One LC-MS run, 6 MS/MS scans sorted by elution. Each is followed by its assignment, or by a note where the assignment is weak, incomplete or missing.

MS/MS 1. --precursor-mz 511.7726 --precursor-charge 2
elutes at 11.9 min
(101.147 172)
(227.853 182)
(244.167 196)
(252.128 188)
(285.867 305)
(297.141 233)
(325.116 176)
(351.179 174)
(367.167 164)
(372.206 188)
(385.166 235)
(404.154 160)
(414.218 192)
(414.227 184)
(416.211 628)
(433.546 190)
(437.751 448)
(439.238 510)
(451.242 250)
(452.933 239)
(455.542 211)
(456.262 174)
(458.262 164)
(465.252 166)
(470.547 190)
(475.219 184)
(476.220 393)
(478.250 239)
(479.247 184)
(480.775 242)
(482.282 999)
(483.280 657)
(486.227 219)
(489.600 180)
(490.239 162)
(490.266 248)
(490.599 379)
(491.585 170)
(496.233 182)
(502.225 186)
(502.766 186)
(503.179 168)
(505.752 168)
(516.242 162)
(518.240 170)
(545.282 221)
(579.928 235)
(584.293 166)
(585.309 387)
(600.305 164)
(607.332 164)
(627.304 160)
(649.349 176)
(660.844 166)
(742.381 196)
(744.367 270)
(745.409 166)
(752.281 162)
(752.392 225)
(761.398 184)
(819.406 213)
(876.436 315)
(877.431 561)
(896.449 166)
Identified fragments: 351.179 (b3-17); 372.206 (b8-18^2+); 416.211 (y4); 439.238 (b4); 496.233 (y5-17); 502.766 (parent-18^2+); 584.293 (y6); 607.332 (b6); 744.367 (b8-17); 752.392 (y8); 761.398 (b8); 876.436 (b9)
Top hit: [Carbamidomethyl]-RGPAAPPGDK (prob. 25%); other (prob. 75%)

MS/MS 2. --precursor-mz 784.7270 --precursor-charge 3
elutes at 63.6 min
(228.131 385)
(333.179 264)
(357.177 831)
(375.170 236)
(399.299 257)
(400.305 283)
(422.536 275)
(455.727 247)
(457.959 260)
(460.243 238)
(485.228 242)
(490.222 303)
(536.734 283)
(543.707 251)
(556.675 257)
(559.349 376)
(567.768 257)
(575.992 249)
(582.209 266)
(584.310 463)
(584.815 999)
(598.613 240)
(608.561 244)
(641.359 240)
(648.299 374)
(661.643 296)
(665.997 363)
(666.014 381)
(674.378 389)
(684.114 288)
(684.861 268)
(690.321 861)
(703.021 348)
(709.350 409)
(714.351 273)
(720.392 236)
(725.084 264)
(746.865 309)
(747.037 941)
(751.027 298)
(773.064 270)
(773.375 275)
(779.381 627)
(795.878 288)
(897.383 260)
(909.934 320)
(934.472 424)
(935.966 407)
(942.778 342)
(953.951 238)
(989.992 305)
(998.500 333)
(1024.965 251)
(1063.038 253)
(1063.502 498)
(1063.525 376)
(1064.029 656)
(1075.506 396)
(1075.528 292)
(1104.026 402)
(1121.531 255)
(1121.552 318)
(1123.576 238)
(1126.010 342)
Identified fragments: 228.131 (b2); 333.179 (y3); 357.177 (b3); 485.228 (b4); 536.734 (b9^2+); 559.349 (y5); 584.310 (y9^2+); 648.299 (b5); 674.378 (y6); 690.321 (b11^2+); 746.865 (b12^2+); 897.383 (b7-17); 934.472 (y15^2+); 953.951 (b15^2+); 989.992 (y16-17^2+); 998.500 (y16^2+); 1063.038 (y17^2+)
Top hit: LNEQYEHASIH[Carbamidomethyl]LWDLLEGK (prob. 80%); LNEQYEH[Carbamidomethyl]ASIHLWDLLEGK (prob. 5%)
Taxon: Homo sapiens

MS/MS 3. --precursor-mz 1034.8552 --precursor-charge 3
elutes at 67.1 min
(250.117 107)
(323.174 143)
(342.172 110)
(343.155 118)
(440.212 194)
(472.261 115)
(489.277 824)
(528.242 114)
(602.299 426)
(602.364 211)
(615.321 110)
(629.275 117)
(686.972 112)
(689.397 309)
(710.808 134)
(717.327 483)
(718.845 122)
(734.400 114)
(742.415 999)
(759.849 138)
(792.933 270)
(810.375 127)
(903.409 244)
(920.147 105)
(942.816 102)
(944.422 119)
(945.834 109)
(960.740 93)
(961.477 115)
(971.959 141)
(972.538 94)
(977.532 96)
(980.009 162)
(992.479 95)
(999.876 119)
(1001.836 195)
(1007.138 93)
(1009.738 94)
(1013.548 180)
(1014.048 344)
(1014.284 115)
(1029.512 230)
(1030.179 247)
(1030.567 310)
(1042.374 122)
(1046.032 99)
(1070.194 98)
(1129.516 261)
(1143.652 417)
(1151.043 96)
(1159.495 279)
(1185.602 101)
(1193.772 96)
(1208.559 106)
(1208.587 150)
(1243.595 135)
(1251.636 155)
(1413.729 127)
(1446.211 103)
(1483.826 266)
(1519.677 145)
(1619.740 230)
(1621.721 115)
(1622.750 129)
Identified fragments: 250.117 (a2); 489.277 (y4); 602.299 (b5); 602.364 (y5); 615.321 (int. PYVTPG); 689.397 (y6); 717.327 (b6); 742.415 (y14^2+); 792.933 (y15^2+); 972.538 (y18^2+); 1013.548 (y9-17); 1030.567 (y9); 1143.652 (y10); 1159.495 (b10); 1483.826 (y14); 1619.740 (b14)
Top hit: [Carbamidomethyl]-GYPNIDPETDPYVTPGSVINNLSINTVR (prob. 35%); other (prob. 65%)

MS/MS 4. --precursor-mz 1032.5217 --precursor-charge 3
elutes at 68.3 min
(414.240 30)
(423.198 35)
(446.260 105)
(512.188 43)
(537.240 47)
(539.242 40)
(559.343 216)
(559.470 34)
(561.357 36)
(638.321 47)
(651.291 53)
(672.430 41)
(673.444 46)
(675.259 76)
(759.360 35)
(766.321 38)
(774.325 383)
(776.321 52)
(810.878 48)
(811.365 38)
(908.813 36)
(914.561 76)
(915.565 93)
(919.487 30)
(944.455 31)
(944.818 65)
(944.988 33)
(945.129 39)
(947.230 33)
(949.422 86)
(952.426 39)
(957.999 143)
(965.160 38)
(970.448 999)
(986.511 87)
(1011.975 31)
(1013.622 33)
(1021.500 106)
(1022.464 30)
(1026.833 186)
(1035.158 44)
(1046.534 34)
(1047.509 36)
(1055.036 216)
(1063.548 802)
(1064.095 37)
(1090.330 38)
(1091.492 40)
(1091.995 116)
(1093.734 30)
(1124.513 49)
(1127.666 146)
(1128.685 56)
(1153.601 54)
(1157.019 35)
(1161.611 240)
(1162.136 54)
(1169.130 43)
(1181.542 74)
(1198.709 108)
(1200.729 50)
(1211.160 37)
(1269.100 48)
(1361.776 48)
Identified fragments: 423.198 (int. PGGPN); 446.260 (y4); 512.188 (b4); 537.240 (int. PGGPNN); 559.343 (y5); 672.430 (y6); 675.259 (b5); 774.325 (b6); 810.878 (b15^2+); 914.561 (y8); 949.422 (b17^2+); 952.426 (b8-18); 957.999 (y17^2+); 970.448 (b8); 986.511 (y18^2+); 1013.622 (y9); 1026.833 (parent-17^3+); 1055.036 (y20-17^2+); 1063.548 (y20^2+); 1091.492 (b20^2+); 1124.513 (b10); 1127.666 (y10); 1161.611 (y22^2+); 1181.542 (b11); 1198.709 (y11); 1211.160 (y23^2+); 1269.100 (b23^2+); 1361.776 (y12)
Top hit: [Carbamidomethyl]-MADHYVPVPGGPNNNNYANVELILDIAK (prob. 35%); MADH[Carbamidomethyl]YVPVPGGPNNNNYANVELILDIAK (prob. 30%); other (prob. 35%)

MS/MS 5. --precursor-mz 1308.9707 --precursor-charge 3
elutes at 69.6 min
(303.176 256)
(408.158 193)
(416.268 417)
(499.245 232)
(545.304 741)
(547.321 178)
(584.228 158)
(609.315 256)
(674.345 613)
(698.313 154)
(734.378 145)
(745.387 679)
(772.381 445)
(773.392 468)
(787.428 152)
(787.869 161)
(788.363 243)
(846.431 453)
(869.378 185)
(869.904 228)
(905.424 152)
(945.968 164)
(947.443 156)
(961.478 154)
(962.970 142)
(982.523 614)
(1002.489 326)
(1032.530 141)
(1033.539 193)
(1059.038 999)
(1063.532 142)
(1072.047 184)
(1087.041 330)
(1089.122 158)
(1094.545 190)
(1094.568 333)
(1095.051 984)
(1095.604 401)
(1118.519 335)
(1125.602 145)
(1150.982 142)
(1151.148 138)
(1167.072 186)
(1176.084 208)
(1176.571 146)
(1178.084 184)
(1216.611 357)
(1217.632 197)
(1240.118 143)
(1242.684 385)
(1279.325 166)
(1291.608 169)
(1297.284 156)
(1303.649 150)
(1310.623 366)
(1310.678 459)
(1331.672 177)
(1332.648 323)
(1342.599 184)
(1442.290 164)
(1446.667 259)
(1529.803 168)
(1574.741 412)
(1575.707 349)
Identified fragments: nothing assigned
Top hit: not identified

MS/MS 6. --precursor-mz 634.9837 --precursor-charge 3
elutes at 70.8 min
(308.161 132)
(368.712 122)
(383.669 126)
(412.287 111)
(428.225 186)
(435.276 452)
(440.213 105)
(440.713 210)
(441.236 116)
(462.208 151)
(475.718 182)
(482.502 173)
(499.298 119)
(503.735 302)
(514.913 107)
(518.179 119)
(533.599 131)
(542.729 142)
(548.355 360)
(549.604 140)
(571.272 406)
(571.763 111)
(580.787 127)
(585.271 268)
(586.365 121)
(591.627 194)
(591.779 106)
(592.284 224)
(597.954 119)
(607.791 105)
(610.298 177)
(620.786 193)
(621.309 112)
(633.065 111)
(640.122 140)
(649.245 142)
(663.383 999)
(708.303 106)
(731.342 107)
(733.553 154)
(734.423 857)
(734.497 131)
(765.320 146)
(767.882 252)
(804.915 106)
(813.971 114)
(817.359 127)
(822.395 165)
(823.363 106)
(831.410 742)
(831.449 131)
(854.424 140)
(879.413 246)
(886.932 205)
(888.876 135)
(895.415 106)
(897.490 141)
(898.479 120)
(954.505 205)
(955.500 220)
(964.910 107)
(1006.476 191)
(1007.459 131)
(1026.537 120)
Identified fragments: 435.276 (y3); 548.355 (y4); 663.383 (y5); 734.423 (y6); 822.395 (y15-18^2+); 831.410 (y15^2+); 886.932 (y16-17^2+); 897.490 (y7); 954.505 (y8); 1006.476 (b10)
Top hit: IQEGVESLAGYADIFLR plus a sodium ion in place of a proton (+21.982 Da), site not determined (prob. 40%); other (prob. 60%)

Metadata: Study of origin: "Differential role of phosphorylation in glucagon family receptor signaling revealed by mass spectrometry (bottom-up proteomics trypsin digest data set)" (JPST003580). Sampled organism(s): Homo sapiens. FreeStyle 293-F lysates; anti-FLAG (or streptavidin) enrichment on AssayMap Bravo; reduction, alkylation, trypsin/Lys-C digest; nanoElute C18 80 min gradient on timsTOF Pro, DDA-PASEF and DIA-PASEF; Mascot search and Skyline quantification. Protease for the digest: trypsin.